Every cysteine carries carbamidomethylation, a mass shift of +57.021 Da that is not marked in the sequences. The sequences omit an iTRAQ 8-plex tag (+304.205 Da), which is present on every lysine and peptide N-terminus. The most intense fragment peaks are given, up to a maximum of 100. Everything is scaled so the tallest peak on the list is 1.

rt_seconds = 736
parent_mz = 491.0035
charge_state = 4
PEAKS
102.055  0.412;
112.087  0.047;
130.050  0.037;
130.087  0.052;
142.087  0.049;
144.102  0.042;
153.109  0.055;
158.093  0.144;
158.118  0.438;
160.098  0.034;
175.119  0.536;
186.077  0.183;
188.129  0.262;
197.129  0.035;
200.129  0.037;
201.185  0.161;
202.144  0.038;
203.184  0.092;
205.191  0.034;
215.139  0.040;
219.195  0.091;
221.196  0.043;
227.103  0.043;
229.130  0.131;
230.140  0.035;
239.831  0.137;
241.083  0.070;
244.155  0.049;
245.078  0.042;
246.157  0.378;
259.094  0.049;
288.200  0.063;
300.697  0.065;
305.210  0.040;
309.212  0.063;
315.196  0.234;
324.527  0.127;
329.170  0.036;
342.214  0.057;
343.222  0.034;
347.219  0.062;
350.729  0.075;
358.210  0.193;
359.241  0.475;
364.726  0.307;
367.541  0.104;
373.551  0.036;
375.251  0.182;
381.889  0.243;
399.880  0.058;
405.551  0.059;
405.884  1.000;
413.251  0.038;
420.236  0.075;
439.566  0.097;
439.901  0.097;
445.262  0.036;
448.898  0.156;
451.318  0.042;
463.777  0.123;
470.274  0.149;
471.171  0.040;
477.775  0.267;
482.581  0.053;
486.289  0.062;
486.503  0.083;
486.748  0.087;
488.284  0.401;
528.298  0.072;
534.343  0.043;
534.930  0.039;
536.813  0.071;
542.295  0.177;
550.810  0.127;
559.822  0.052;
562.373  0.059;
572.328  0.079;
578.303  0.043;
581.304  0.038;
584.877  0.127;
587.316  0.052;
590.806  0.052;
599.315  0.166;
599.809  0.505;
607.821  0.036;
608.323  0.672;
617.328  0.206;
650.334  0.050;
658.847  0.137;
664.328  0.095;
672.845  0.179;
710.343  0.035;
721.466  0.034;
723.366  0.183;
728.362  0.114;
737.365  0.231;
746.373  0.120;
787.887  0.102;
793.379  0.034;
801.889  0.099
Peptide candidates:
#1 RRQPEEDEEELAR | 99%
Error: -3.5 ppm
Matched intensity: 62%
Backbone bonds with an ion: 9 of 12
Protein match: AP-3 complex subunit delta-1 (Ap3d1, F7F0K5)
Stretches of unproven order: R1-R2, Q3-E5
Explained peaks: 102.055 imm(E) | 112.087 imm(R-NH3) | 158.093 y1-NH3 | 175.119 y1 | 227.103 int. PE | 229.130 y2-NH3 | 241.083 int. EE-H2O | 245.078 int. ED | 246.157 y2 | 259.094 int. EE | 300.697 b2-NH3^2 | 305.210 tag ion | 309.212 b2^2 | 324.527 b5^3 | 342.214 y3-NH3 | 359.241 y3 | 364.726 b3-NH3^2 | 367.541 b6^3 | 405.884 b7^3 | 413.251 b4-NH3^2 | 448.898 b8^3 | 470.274 y4-H2O | 471.171 int. PEED | 477.775 b5-NH3^2 | 486.289 b5^2 | 486.503 prec-H2O^4 | 486.748 prec-NH3^4 | 488.284 y4 | 534.930 b10^3 | 542.295 b6-NH3^2 | 550.810 b6^2 | 599.315 y5-H2O | 599.809 b7-NH3^2 | 608.323 b7^2 | 617.328 y5 | 664.328 b8-NH3^2 | 672.845 b8^2 | 728.362 y6-H2O | 737.365 b9^2 | 746.373 y6 | 793.379 b10-NH3^2 | 801.889 b10^2

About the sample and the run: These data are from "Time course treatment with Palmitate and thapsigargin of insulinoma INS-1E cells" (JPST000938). Derived from Rattus rattus. Sample conditions: material: INS-1E insulinoma cells; strain: INS-1E. The digest was prepared with trypsin. Spectra from LTQ Orbitrap Velos, fragmentation method HCD.